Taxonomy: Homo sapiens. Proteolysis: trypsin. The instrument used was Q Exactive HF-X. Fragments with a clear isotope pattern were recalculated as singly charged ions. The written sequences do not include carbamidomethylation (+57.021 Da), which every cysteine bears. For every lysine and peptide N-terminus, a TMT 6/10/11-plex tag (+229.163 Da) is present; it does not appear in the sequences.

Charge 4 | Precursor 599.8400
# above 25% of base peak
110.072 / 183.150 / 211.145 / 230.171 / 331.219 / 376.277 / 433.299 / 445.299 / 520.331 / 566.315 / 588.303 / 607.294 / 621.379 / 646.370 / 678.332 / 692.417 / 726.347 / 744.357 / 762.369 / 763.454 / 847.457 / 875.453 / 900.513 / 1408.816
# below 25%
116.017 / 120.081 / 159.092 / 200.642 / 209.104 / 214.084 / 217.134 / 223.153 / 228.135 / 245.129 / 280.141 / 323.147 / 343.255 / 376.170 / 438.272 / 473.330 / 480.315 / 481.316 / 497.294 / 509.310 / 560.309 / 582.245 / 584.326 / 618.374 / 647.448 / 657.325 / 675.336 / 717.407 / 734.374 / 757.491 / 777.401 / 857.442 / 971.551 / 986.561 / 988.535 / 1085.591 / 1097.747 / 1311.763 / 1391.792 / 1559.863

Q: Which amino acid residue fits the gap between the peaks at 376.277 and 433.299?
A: The interval measures 57.022 and matches glycine (G), residue mass 57.021.

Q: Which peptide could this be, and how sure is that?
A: TPCSSLLPLLNAHAATSGK - 99%

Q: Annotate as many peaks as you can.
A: imm(H) (110.072), internal LP-CO (183.150), internal AH (209.104), internal LP (211.145), internal LN (228.135), cleaved tag (230.171), internal AHA (280.141), internal NAH (323.147), b(1) (331.219), y(1) (376.277), y(2) (433.299), internal PLLN (438.272), internal PLLNA (509.310), y(3) (520.331), a(3) (560.309), b(3) (588.303), y(4) (621.379), internal PLLNAH (646.370), b(4)-H2O (657.325), b(4) (675.336), y(5) (692.417), a(5) (734.374), b(5)-H2O (744.357), b(5) (762.369), y(6) (763.454), a(6) (847.457), b(6)-H2O (857.442), b(6) (875.453), y(7) (900.513), y(8) (971.551), b(7) (988.535), b(8) (1085.591), b(10) (1311.763), y(12)-NH3 (1391.792), y(12) (1408.816)

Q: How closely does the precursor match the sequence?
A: The theoretical m/z is 599.8398, which gives an error of +0.4 ppm.